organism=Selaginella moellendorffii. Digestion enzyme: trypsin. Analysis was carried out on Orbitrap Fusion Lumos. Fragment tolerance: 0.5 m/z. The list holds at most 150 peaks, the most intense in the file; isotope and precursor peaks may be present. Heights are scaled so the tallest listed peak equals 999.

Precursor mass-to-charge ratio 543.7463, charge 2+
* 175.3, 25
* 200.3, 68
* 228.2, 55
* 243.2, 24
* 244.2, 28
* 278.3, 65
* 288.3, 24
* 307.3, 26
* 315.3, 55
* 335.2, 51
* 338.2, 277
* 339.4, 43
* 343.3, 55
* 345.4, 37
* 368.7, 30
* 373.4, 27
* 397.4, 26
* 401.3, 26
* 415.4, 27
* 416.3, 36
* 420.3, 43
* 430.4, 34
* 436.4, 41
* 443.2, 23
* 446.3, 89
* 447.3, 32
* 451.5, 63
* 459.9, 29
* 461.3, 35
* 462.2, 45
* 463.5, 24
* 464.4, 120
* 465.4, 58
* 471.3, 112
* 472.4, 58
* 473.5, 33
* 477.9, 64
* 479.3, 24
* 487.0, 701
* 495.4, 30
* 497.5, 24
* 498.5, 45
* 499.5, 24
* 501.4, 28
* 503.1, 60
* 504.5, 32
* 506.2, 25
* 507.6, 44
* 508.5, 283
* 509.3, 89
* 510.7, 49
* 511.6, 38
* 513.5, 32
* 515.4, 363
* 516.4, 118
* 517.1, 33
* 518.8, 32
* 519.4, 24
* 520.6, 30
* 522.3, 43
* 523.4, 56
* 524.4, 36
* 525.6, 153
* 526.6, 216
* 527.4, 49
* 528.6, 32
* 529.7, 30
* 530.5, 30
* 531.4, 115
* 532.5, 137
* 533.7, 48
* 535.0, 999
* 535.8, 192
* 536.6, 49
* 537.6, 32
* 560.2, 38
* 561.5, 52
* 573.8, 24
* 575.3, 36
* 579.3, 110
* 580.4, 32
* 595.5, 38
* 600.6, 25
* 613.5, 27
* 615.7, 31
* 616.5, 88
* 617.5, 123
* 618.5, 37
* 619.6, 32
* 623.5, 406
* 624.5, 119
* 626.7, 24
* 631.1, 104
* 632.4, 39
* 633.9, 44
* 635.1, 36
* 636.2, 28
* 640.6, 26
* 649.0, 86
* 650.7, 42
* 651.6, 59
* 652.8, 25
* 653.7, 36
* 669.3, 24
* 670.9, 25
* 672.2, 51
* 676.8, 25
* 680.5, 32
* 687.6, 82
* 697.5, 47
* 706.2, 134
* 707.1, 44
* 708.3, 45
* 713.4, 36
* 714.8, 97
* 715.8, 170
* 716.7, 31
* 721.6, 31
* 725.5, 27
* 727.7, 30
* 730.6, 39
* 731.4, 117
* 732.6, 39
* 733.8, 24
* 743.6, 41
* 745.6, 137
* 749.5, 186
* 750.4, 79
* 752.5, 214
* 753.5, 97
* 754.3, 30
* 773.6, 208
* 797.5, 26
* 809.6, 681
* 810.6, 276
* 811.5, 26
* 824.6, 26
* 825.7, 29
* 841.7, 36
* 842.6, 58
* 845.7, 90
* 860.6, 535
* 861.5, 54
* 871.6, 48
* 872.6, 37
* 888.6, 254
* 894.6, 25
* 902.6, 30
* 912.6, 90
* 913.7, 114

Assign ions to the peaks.
y1 175.3, b3 278.3, a4 307.3, b4 335.2, y2 338.2, b5-H2O 446.3, b5-H2O 13C 447.3, b5 464.4, y8++ 487.0, y4 508.5, y4 13C 509.3, y9++ 515.4, precursor-H2O++ 535.0, b6 579.3, b6 13C 580.4, y5 623.5, y5 13C 624.5, b8-H2O 731.4, b8-H2O 13C 732.6, b8 749.5, b8 13C 750.4, y6 752.5, y6 13C 753.5, y7 809.6, y7 13C 810.6, b9 912.6

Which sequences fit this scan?
* GGYGEDGIYR [near certain]

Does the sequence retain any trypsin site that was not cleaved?
No missed sites.

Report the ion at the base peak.
The ion precursor-H2O++ gives the peak at m/z 535.0; it corresponds to the whole peptide after loss of water.